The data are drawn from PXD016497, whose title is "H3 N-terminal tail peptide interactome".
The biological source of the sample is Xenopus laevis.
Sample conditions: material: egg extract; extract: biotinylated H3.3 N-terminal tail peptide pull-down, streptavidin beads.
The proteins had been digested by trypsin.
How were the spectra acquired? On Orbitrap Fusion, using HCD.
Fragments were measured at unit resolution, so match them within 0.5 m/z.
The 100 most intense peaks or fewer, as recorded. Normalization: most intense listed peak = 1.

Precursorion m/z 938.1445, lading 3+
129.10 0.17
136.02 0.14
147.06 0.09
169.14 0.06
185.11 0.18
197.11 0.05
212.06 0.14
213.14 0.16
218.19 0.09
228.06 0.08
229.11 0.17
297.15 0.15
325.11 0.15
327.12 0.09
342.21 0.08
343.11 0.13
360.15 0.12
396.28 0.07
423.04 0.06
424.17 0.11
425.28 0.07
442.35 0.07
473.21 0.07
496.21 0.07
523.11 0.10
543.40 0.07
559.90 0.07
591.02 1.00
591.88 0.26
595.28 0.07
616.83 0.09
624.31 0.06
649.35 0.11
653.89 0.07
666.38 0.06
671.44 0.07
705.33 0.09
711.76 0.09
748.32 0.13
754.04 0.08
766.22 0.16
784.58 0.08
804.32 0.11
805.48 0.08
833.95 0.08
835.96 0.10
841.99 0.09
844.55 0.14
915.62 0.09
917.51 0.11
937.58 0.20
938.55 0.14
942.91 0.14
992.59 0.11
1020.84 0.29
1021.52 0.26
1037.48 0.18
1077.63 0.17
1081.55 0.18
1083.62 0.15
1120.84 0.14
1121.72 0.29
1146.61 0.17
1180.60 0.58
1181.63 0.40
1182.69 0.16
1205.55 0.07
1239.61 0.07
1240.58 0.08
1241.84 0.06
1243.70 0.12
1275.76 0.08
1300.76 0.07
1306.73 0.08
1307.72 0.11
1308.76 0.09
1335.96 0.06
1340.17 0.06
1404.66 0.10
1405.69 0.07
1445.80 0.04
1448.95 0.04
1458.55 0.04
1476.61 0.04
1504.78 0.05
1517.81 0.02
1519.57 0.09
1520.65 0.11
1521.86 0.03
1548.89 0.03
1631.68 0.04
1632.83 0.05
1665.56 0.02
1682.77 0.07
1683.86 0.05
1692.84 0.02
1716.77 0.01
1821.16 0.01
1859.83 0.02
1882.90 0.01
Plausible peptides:
1. VLNNMSIGTSLYDEEGATIVKDLMAK	high, 99%
Calculated mass: 2811.4034 Da
Precursor mass error: +2.9 ppm
Explained intensity: 25%
Bonds covered: 15 of 25
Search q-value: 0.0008
Protein's organism: Xenopus laevis
Measured neutral mass: 2811.412 Da
Order taken from the database: V1-L2, N4-S6, S10-L11, Y12-D13, G16-T18, K21-M24
Explained peaks: y19^2 1020.84; a2 185.11; y1-18 129.10; y20^2 1077.63; y11 1146.61; b2 213.14; Y immonium 136.02; y23^2 1243.70; y7 804.32; y8 917.51; b4-17 424.17; y18^2 992.59; y13 1404.66; y14 or b14-18 1519.57; b3 327.12; y2 218.19; y1 147.06; y15^2 841.99; y6 705.33; y12 1275.76; b15^2 833.95; y13 M+1 1405.69; y24^2 1300.76; y15 1682.77; y15 M+1 1683.86; y17 1882.90